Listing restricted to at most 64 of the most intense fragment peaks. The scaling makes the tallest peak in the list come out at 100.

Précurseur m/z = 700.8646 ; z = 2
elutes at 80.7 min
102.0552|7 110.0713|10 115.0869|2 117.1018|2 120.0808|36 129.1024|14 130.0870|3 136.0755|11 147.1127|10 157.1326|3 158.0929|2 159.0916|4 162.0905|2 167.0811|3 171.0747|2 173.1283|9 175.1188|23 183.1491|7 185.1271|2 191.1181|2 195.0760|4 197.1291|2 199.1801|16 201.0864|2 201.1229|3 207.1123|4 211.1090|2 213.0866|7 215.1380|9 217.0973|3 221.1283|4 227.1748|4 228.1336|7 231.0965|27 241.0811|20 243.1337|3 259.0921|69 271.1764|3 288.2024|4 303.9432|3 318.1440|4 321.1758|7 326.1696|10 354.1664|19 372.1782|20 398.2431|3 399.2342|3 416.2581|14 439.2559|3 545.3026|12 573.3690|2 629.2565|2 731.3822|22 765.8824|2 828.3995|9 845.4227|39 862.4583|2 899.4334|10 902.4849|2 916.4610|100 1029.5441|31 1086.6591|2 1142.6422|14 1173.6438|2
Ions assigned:
* 175.1188 = y1
* 288.2024 = y2
* 416.2581 = y3
* 545.3026 = y4
* 731.3822 = y5
* 845.4227 = y6
* 916.4610 = y7
* 1029.5441 = y8
* 259.0921 = b2
* 372.1782 = b3
* 158.0929 = y1-17
* 271.1764 = y2-17
* 399.2342 = y3-17
* 828.3995 = y6-17
* 899.4334 = y7-17
* 241.0811 = b2-18
* 354.1664 = b3-18
* 102.0552 = a1
* 231.0965 = a2
* 157.1326 = internal IA-28
* 185.1271 = internal IA
* 199.1801 = internal LI-28
* 215.1380 = internal EL-28
* 227.1748 = internal LI
* 243.1337 = internal EL
* 159.0916 = W immonium
Proposed peptides:
1. EELIANWEQIR, probability 99%
PTMs: none
Formula: C62H97N17O20
Theoretical neutral mass: 1399.7096 Da
Precursor error: +3.6 ppm
Explained intensity: 69%
Bonds covered: 9 of 10
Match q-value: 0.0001
Protein: Spectrin alpha, non-erythrocytic 1 (SPTAN1, A0ABI8AFI9)
Species: Felis catus
Measured neutral mass: 1399.715 Da

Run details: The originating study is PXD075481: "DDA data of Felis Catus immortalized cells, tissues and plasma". Species of origin: Felis catus. Experimental condition: material: brain tissue; health: healthy. Digestion was done with trypsin. Fragmentation by HCD; spectra measured on Q Exactive HF.